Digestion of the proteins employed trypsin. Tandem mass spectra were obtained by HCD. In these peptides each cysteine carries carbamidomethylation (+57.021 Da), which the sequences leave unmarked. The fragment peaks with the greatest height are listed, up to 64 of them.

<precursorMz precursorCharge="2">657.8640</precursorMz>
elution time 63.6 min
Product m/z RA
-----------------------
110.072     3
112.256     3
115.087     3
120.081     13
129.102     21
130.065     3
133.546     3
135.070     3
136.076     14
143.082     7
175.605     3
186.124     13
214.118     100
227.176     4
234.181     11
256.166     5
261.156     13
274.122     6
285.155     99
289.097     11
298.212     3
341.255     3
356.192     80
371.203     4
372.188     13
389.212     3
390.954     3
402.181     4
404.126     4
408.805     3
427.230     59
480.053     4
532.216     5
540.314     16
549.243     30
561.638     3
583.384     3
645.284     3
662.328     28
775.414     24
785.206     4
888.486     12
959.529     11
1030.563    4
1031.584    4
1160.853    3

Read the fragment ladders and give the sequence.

Precursor neutral mass is 1313.713 Da (m/z 657.8640, charge state 2+).

y ladder from the C-terminus, baseline water + proton = 19.018:
y2 261.156: +242.138 = a mass that would fit E + L/I, or K + N
y3 389.212: +128.056 = Q
y4 549.243: +160.031 = C(+57.02)
y5 662.328: +113.085 = L/I
y6 775.414: +113.086 = L/I
y7 888.486: +113.072 = L/I
y8 959.529: +71.043 = A
y9 1030.563: +71.034 = A
Final y -> MH+: 284.16 = a mass that would fit Q + R

b-ion ladder, read starting at the N-terminus, from a single proton (1.007):
b2 214.118: +213.111 = a mass that would fit G + R, or N + V
b3 285.155: +71.037 = A
b4 356.192: +71.037 = A
b5 427.230: +71.038 = A
b6 540.314: +113.084 = L/I

Partial sequence: [213.111]AAALLLCQ[242.138]. L = Leu or Ile.

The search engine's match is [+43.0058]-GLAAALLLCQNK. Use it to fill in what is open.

213.111 Da is [+43.0058]-GL, whose residues add up to 213.111.
242.138 Da is NK, whose residues add up to 242.138.
The peptide's calculated mass is 1313.713 Da.

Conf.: very high
Explained peaks: 115.09 = AA-CO internal; 129.10 = y1-H2O; 143.08 = AA internal; 186.12 = a2; 214.12 = b2; 227.18 = LL internal; 256.17 = LAA internal; 261.16 = y2; 274.12 = LC internal; 285.16 = b3; 289.10 = CQ internal; 298.21 = ALL internal; 356.19 = b4; 371.20 = y3-H2O; 372.19 = y3-NH3; 389.21 = y3; 402.18 = LCQ internal; 427.23 = b5; 532.22 = y4-NH3; 540.31 = b6; 549.24 = y4; 662.33 = y5; 775.41 = y6; 888.49 = y7; 959.53 = y8; 1030.56 = y9